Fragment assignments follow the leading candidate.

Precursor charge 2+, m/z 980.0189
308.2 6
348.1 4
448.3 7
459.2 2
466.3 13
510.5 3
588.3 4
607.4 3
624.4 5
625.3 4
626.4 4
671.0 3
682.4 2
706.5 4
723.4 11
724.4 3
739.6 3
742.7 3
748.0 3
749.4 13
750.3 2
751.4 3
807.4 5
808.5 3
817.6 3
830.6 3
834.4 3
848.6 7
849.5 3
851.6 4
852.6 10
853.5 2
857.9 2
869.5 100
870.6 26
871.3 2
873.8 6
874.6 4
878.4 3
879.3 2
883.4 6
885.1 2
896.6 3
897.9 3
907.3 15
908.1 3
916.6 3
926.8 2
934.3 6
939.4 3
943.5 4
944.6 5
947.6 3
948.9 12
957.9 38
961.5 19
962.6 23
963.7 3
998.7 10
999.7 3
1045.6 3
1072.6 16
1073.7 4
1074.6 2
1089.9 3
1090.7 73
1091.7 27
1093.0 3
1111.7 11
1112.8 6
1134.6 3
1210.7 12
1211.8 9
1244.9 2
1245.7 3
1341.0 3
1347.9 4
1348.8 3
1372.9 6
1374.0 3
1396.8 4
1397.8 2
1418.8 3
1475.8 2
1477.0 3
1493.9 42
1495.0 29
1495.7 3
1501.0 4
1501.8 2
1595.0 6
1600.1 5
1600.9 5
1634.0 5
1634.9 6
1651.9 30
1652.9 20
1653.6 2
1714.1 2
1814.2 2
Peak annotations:
ion	m/z
b2	308.2
b4-H2O	448.3
y4	459.2
b4	466.3
b7	749.4
b7 isotope	750.3
b8-H2O	830.6
b8	848.6
b8 isotope	849.5
y8-H2O	851.6
y8-NH3	852.6
y8-NH3 isotope	853.5
y8	869.5
y8 isotope	870.6
b17^2+	907.3
b9-H2O	943.5
b9	961.5
y9	998.7
y9 isotope	999.7
b10-H2O	1072.6
b10-H2O isotope	1073.7
b10	1090.7
b10 isotope	1091.7
y10	1111.7
y10 isotope	1112.8
y11	1210.7
y11 isotope	1211.8
b13	1372.9
b13 isotope	1374.0
y13	1396.8
y13 isotope	1397.8
y14-H2O	1475.8
y14	1493.9
y14 isotope	1495.0
b14	1501.0
b14 isotope	1501.8
y15	1595.0
y16-H2O	1634.0
y16-NH3	1634.9
y16	1651.9
y16 isotope	1652.9
Top hit: [Carbamidomethyl]-HIGTPGEVLEPGQQVNVK (confidence 90%)
Modified residues: carbamidomethylation on the N-terminus
Theoretical neutral mass: 1958.0221 Da
Error: +0.6 ppm
Share of listed intensity explained: 69%
Bonds covered: 11 of 17
From protein: Small ribosomal subunit protein bS1 (rpsA, Q99U14)
Taxon: Staphylococcus aureus
Precursor neutral mass: 1958.023 Da

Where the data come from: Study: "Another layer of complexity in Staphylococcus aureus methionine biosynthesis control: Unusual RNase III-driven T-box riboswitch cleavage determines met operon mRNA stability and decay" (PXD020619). The sample was taken from Staphylococcus aureus subsp. aureus str. Newman. Proteolytic enzyme: trypsin. Fragmentation type: CID. Fragment tolerance: 0.5 m/z.